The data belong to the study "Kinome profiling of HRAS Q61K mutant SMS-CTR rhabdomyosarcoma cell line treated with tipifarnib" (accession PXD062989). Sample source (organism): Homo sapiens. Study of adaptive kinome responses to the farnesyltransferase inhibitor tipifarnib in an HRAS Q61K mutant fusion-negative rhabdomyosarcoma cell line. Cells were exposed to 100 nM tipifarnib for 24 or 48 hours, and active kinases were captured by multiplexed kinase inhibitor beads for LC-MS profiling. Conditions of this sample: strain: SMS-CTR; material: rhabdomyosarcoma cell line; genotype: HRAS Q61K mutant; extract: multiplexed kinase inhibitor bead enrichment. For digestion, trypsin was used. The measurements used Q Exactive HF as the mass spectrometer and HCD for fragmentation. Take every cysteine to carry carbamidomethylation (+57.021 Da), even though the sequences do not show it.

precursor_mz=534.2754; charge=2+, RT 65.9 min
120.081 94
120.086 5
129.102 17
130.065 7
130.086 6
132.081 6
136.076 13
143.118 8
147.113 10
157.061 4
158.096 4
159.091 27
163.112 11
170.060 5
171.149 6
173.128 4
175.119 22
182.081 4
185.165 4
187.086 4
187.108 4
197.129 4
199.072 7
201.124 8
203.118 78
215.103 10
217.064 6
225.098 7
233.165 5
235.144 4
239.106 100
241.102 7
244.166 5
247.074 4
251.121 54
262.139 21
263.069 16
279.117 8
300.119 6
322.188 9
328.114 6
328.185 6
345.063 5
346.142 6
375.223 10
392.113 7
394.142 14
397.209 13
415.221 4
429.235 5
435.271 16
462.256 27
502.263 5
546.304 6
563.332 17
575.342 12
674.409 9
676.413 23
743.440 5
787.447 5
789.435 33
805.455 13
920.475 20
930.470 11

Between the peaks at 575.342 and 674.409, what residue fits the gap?
A difference of 99.067 is observed; it matches valine (V), residue mass 99.068.

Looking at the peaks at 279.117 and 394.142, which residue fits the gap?
The difference is 115.025, which corresponds to aspartate (D), residue mass 115.027.

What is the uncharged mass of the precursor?
1066.536 Da, obtained as 2 × (m/z − 1.00728).

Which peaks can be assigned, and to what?
y1 +K 147.113
y2 +D 262.139
y3 +I 375.223
y4 +S 462.256
y5 +I 575.342
y6 +V 674.409
y7 +D 789.435
y8 +M 920.475
b2 +FM 279.117
b3 +D 394.142
y1-18 129.102
y1-17 130.086
a2 251.121
internal-DVI 328.185
internal-MDV 346.142
internal-DVIS 415.221
internal-ISID 429.235
imm(F) 120.081

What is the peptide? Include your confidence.
FMDVISIDK (prob. 0.99)

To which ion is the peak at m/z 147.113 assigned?
Assignment for m/z 147.113: y1, i.e. the last residue (K), charge 1+.

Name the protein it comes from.
Small ribosomal subunit protein eS4, X isoform (RPS4X, P62701), residues 86 to 94.

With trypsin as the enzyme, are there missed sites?
None.

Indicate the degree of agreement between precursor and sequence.
Using the theoretical m/z of 534.2757, one obtains an error of -0.6 ppm.